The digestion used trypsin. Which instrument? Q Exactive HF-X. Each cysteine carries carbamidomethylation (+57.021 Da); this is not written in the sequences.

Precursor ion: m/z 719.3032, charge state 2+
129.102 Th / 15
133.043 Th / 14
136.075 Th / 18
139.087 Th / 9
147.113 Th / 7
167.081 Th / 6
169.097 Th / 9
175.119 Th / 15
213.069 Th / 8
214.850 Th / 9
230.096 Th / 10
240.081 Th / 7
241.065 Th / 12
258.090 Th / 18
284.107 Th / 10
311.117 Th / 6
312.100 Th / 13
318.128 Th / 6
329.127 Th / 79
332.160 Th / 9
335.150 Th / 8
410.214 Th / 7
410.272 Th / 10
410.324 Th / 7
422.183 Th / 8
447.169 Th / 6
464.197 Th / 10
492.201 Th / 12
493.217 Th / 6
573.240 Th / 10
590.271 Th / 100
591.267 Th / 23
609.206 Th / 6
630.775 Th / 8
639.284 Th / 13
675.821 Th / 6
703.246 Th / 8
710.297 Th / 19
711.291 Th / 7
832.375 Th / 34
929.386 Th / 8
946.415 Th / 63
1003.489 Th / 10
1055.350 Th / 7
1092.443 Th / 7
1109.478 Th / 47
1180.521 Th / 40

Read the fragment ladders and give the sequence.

Converting the precursor at m/z 719.3032 (2+) to neutral mass gives 1436.592 Da.

y ladder as read from the C-terminus, with water plus a proton (19.018) as the base:
y1 175.119: +156.101 = R
y2 335.150: +160.031 = C(+57.02)
y3 422.183: +87.033 = S
y4 493.217: +71.034 = A
y5 590.271: +97.054 = P
y7 832.375: +242.104 = possibly N + Q
y8 946.415: +114.040 = N
y9 1109.478: +163.063 = Y
y10 1180.521: +71.043 = A
Taking the last y ion from MH+ leaves 257.08 = possibly C(+57.02) + P

The b-ion series, read from the N-terminus, with a start of 1.007 (one proton):
b2 258.090: +257.083 = possibly C(+57.02) + P, or E + Q
b3 329.127: +71.037 = A

Sequence with mass gaps: (257.083 Da)AYN(242.104 Da)PASCR.

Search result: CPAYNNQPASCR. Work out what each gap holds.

257.083 = C[Carbamidomethyl]P (calculated 257.083)
242.104 = NQ (calculated 242.102)
Calculated mass 1436.593 Da; observed 1436.592 Da.

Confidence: confident, 99%
Marked peaks: 175.119 is y1 +R, 335.150 is y2 +C, 422.183 is y3 +S, 493.217 is y4 +A, 590.271 is y5 +P, 832.375 is y7 +NQ, 946.415 is y8 +N, 1109.478 is y9 +Y, 1180.521 is y10 +A, 639.284 is y11^2 +P, 258.090 is b2 +CP, 329.127 is b3 +A, 573.240 is y5-NH3, 929.386 is y8-NH3, 1092.443 is y9-NH3, 630.775 is y11-NH3^2, 240.081 is b2-H2O, 311.117 is b3-H2O, 703.246 is b6-NH3, 133.043 is a1, 230.096 is a2, 710.297 is precursor-H2O^2, 169.097 is int. PA, 332.160 is int. PAY, 136.075 is immonium Y